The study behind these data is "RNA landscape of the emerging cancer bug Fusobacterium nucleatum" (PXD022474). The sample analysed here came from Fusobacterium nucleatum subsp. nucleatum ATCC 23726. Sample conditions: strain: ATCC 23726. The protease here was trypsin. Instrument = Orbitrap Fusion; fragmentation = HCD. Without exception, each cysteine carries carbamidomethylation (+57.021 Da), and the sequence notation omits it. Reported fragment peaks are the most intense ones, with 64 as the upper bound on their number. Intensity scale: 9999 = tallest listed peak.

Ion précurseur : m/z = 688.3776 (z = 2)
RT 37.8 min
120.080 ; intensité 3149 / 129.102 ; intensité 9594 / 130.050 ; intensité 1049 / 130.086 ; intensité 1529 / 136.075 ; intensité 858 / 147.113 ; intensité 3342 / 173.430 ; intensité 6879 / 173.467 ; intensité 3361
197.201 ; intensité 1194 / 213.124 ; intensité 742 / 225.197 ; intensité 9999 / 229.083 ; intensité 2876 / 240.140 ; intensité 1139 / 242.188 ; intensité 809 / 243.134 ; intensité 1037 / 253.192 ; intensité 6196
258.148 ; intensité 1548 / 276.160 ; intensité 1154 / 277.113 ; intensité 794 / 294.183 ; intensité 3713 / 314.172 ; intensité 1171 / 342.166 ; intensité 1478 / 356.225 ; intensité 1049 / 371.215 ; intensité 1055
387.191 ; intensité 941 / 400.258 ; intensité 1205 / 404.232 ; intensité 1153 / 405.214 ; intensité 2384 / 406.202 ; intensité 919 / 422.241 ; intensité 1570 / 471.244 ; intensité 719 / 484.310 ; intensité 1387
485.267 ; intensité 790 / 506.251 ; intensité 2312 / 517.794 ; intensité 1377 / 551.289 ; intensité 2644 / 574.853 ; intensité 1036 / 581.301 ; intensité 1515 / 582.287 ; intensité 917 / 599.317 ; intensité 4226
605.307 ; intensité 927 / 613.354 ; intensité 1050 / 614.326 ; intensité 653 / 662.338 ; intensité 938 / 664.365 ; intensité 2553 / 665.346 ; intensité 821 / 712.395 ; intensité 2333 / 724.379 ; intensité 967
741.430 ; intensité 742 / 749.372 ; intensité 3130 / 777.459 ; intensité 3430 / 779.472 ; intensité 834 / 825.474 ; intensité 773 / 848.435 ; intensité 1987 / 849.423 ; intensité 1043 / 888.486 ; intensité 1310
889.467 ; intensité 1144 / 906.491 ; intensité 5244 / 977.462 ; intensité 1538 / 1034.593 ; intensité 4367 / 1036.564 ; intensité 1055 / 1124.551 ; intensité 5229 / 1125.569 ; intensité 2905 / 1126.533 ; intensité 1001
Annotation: 147.113 = y1, 294.183 = y2, 422.241 = y3, 551.289 = y4, 664.365 = y5, 777.459 = y6, 906.491 = y7, 1034.593 = y8, 517.794 = y8²⁺, 229.083 = b2, 342.166 = b3, 712.395 = b6, 825.474 = b7, 129.102 = y1-H2O, 130.086 = y1-NH3, 405.214 = y3-NH3, 888.486 = y7-H2O, 889.467 = y7-NH3, 581.301 = b5-H2O, 582.287 = b5-NH3, 404.232 = b7-H2O²⁺, 314.172 = a3, 120.080 = imm. F
Ranked matches:
  (+27.99)-AEIKELLEQFK - 90%
Calculated monoisotopic mass: 1374.7395 Da
Precursor mass error: +0.8 ppm
Explained intensity: 44%
Measured neutral mass: 1374.741 Da
Residues the ladder does not order: A1-E2